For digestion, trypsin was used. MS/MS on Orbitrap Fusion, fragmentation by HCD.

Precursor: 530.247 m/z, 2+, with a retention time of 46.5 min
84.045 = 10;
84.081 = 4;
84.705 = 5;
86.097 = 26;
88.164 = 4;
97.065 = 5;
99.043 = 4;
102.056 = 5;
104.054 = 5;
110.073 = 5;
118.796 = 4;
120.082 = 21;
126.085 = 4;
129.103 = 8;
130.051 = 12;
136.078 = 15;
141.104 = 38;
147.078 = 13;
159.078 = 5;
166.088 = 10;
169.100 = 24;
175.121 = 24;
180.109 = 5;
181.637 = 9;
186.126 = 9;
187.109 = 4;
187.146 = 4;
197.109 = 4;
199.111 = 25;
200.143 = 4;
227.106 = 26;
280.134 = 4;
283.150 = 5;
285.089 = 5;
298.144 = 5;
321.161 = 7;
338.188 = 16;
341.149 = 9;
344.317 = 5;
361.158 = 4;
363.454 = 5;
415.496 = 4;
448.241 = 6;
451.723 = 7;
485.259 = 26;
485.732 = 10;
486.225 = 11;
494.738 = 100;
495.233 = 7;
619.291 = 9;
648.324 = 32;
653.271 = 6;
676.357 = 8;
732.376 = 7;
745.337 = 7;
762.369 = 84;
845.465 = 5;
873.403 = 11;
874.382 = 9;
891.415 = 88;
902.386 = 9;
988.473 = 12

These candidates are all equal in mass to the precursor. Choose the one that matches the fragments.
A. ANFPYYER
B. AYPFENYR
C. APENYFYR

The answer is APENYFYR, option C. The number of matched b and y ions is 2 for A, 3 for B and 9 for C.

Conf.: high, 99%
Peak labels: 175.121: y1 +R, 338.188: y2 +Y, 485.259: y3 +F, 648.324: y4 +Y, 762.369: y5 +N, 891.415: y6 +E, 988.473: y7 +P, 494.738: y7++, 169.100: b2 +AP, 298.144: b3 +E, 321.161: y2-NH3, 745.337: y5-NH3, 873.403: y6-H2O, 874.382: y6-NH3, 485.732: y7-H2O++, 486.225: y7-NH3++, 280.134: b3-H2O, 141.104: a2, 199.111: internal PE-CO, 227.106: internal PE, 341.149: internal PEN, 84.045: immonium E-H2O, 102.056: immonium E, 120.082: immonium F, 136.078: immonium Y